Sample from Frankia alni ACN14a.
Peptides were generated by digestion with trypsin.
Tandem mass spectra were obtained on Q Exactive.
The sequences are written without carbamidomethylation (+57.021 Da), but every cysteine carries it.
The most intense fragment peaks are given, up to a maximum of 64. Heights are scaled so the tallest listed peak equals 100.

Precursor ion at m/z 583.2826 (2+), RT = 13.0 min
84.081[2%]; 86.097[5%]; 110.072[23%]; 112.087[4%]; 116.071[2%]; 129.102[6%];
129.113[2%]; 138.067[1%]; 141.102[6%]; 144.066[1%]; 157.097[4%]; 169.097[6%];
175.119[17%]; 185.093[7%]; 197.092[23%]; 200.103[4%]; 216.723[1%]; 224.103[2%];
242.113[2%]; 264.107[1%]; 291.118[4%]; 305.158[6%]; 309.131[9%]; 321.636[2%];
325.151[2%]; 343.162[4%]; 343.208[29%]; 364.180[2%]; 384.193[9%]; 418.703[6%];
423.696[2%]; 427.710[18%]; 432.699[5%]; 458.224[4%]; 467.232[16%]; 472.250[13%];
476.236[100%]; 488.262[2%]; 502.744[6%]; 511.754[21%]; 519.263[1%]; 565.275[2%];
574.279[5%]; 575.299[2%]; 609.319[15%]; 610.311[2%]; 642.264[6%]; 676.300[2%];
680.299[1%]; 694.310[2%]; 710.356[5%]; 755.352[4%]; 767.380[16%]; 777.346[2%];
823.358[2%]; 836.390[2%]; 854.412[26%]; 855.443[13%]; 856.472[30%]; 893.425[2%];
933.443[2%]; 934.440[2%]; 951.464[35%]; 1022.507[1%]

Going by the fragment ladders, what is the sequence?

In neutral form, the 2+ precursor at m/z 583.2826 has a mass of 1164.551 Da.

In the y series, reading runs from the C-terminus and begins at water plus a proton (19.018):
y1 175.119: +156.101 = R
y3 343.208: +168.089 = a gap that could be A + P
y4 472.250: +129.042 = E
y6 710.356: +238.106 = a gap that could be H + T
y7 767.380: +57.024 = G
y8 854.412: +87.032 = S
y9 951.464: +97.052 = P
y10 1022.507: +71.043 = A
Interval from the last y ion to the full peptide (MH+): 143.05 = T with the terminal +42.01

From a start of one proton (1.007), the b ions read from the N-terminal end:
b1 144.066: +143.059 = T with the terminal +42.01
b ion 694.310: +550.244 = an open gap
b ion 823.358: +129.048 = E
Interval from the last b ion to the full peptide (MH+ less H2O): 324.19 = an open gap

Partial sequence: (+42.01)-TAPSG(238.106 Da)E(168.089 Da)R.

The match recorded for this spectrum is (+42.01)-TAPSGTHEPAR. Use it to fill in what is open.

The gap of 238.106 is TH, calculated 238.107.
The gap of 168.089 is PA, calculated 168.090.
Its calculated mass is 1164.552 Da, and the precursor gives 1164.551.

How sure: 0.99
Peak assignments:
110.072,imm(H)
112.087,imm(R-NH3)
116.071,a1+
129.113,imm(R)
141.102,internal AP-CO
144.066,b1+
157.097,internal PS-CO
169.097,internal AP
175.119,y1+
185.093,internal PS
197.092,b2-H2O+
224.103,internal PSG-H2O
242.113,internal PSG
305.158,y5++
343.162,internal PSGT
343.208,y3+
384.193,y7++
418.703,y8-H2O++
427.710,y8++
467.232,y9-H2O++
472.250,y4+
476.236,y9++
502.744,y10-H2O++
511.754,y10++
574.279,prec-H2O++
676.300,b7-H2O+
694.310,b7+
710.356,y6+
767.380,y7+
823.358,b8+
854.412,y8+
934.440,y9-NH3+
951.464,y9+
1022.507,y10+